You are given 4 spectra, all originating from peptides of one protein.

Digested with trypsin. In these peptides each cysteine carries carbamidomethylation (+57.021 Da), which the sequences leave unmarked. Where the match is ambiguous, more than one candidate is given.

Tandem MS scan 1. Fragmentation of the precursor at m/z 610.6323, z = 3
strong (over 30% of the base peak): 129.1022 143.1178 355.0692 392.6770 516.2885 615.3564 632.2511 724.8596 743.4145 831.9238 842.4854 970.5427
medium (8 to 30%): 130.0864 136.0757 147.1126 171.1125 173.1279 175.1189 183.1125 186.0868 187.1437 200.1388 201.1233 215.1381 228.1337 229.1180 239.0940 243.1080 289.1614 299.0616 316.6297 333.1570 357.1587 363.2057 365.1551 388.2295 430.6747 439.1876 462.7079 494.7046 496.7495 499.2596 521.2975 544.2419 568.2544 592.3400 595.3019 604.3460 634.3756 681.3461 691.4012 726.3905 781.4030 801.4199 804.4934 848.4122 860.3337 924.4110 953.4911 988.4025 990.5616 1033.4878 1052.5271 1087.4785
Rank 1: TVHM(+15.99)M(+15.99)PMQVQVQVNR
Confidence in the match: confident
Alternatives: none
Assignments: 175.12 [y1+] | 289.16 [y2+] | 388.23 [y3+] | 516.29 [y4+] | 615.36 [y5+] | 743.41 [y6+] | 842.49 [y7+] | 970.54 [y8+] | 201.12 [b2+] | 632.25 [b5+] | 316.63 [b5++] | 365.16 [b6++] | 430.67 [b7++] | 988.40 [b8+] | 494.70 [b8++] | 1087.48 [b9+] | 544.24 [b9++] | 499.26 [y4-NH3+] | 726.39 [y6-NH3+] | 183.11 [b2-H2O+] | 568.25 [b5-CH4SO+] | 924.41 [b8-CH4SO+] | 173.13 [a2+] | 200.14 [int QV-CO] | 228.13 [int QV] | 357.16 [int PMQ]

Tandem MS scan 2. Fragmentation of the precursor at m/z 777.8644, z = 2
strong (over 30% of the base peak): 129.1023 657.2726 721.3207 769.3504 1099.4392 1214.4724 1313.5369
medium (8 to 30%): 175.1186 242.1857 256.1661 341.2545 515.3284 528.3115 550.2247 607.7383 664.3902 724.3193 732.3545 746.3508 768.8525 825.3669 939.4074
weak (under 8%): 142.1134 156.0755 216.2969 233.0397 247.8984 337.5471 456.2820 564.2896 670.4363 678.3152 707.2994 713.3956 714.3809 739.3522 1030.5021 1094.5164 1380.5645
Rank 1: IKVDCNTCTCKR
Confidence in the match: confident
Alternatives: none
Assignments: 175.12 [y1+] | 564.29 [y4+] | 724.32 [y5+] | 825.37 [y6+] | 939.41 [y7+] | 1099.44 [y8+] | 550.22 [y8++] | 1214.47 [y9+] | 607.74 [y9++] | 1313.54 [y10+] | 657.27 [y10++] | 721.32 [y11++] | 242.19 [b2+] | 341.25 [b3+] | 456.28 [b4+] | 707.30 [y5-NH3+] | 768.85 [precursor-H2O++] | 769.35 [precursor-NH3++]

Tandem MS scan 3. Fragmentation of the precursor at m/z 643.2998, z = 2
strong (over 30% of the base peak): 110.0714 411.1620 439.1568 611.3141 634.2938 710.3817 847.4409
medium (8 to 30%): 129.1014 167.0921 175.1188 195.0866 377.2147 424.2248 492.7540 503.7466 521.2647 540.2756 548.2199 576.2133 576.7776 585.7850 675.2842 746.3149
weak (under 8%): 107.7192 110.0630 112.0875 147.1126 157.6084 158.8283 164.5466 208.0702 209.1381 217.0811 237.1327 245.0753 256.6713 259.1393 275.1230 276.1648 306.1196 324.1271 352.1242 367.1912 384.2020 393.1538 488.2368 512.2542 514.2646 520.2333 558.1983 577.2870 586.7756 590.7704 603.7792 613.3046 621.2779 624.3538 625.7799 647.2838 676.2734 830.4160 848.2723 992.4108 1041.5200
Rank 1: DEGHHVAYTTR
Confidence in the match: confident
Alternatives: none
Assignments: 175.12 [y1+] | 276.16 [y2+] | 377.21 [y3+] | 540.28 [y4+] | 611.31 [y5+] | 710.38 [y6+] | 847.44 [y7+] | 424.22 [y7++] | 492.75 [y8++] | 1041.52 [y9+] | 521.26 [y9++] | 585.79 [y10++] | 245.08 [b2+] | 439.16 [b4+] | 576.21 [b5+] | 675.28 [b6+] | 746.31 [b7+] | 259.14 [y2-NH3+] | 830.42 [y7-NH3+] | 512.25 [y9-H2O++] | 576.78 [y10-H2O++] | 217.08 [a2+] | 411.16 [a4+] | 548.22 [a5+] | 647.28 [a6+] | 634.29 [precursor-H2O++] | 167.09 [int GH-CO] | 195.09 [int GH] | 209.14 [int HV-CO] | 237.13 [int HV] | 275.12 [int HH] | 306.12 [int EGH-H2O] | 324.13 [int EGH] | 110.07 [immonium H] | 112.09 [immonium R-NH3]

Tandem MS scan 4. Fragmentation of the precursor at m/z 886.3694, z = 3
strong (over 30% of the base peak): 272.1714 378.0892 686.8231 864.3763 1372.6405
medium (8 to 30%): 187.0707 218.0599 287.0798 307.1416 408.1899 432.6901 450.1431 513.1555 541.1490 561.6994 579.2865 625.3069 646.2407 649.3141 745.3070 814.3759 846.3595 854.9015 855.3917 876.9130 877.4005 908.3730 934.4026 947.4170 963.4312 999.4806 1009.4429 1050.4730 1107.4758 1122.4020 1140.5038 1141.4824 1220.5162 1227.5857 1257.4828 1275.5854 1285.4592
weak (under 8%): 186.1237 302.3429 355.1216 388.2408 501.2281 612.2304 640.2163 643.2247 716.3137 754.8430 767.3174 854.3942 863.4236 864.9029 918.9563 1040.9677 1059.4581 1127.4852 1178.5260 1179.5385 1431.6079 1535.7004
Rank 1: CGCYVEDTHYPPGASVPTEETCK
Confidence in the match: confident
Alternatives: none
Assignments: 307.14 [y2+] | 408.19 [y3+] | 767.32 [y6+] | 864.38 [y7+] | 432.69 [y7++] | 963.43 [y8+] | 1050.47 [y9+] | 1178.53 [y11+] | 1275.59 [y12+] | 1372.64 [y13+] | 686.82 [y13++] | 1535.70 [y14+] | 1009.44 [y18++] | 1140.50 [y20++] | 1220.52 [y21++] | 218.06 [b2+] | 378.09 [b3+] | 541.15 [b4+] | 640.22 [b5+] | 1122.40 [b9+] | 561.70 [b9++] | 1285.46 [b10+] | 643.22 [b10++] | 846.36 [y7-H2O+] | 513.16 [a4+] | 1179.54 [y11+ isotope]

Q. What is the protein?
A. Mucin-2 (MUC2, Q02817, Homo sapiens).